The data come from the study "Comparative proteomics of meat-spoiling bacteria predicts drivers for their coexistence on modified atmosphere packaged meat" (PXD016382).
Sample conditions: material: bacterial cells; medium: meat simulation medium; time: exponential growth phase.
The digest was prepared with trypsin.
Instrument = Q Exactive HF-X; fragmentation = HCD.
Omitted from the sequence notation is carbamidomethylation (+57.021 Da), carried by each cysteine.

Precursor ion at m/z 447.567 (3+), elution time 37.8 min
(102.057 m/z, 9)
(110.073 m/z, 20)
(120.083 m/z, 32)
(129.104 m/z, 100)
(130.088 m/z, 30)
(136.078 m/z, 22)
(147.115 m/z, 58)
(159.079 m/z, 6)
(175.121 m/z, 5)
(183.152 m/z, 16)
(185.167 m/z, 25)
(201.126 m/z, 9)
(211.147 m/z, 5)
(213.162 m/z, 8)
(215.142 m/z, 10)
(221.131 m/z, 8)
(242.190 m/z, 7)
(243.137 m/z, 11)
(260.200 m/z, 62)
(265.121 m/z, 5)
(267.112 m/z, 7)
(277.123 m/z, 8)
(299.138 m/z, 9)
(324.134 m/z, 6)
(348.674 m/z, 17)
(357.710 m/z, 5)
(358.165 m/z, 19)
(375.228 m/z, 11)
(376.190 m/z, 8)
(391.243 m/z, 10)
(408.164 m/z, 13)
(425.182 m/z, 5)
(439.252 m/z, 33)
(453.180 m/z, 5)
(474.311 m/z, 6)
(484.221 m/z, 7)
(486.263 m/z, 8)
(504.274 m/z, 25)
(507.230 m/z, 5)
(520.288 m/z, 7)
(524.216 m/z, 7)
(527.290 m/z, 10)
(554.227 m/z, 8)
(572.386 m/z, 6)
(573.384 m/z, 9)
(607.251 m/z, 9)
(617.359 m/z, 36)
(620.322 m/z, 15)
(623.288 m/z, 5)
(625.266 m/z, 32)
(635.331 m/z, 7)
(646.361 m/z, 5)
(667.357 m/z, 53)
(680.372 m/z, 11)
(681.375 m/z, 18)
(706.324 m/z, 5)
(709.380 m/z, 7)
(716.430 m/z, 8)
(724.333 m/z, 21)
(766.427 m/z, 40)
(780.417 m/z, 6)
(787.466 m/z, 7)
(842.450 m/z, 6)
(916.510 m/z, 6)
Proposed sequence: TGEHEAVLEDLK [0.99]
Molecular formula: C57H93N15O22 | Calculated monoisotopic mass: 1339.6620 Da | Matched intensity: 53% | Cleavages seen: 11 of 11 | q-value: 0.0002 | Taxon: Carnobacterium maltaromaticum
Assigned peaks: 147.12: y1 | 260.20: y2 | 375.23: y3 | 504.27: y4 | 617.36: y5 | 716.43: y6 | 787.47: y7 | 916.51: y8 | 527.29: y9^2+ | 620.32: y11^2+ | 159.08: b2 | 425.18: b4 | 554.23: b5 | 625.27: b6 | 724.33: b7 | 129.10: y1-H2O | 130.09: y1-NH3 | 242.19: y2-H2O | 486.26: y4-H2O | 607.25: b6-H2O | 706.32: b7-H2O | 324.13: int(GEH) | 358.17: int(LED) | 453.18: int(GEHE) | 102.06: E immonium | 110.07: H immonium
Probably co-isolated: KVFEMIK [z=2] - 391.24: y3 | 520.29: y4 | 635.33: b5 | 667.36: y5 | 766.43: y6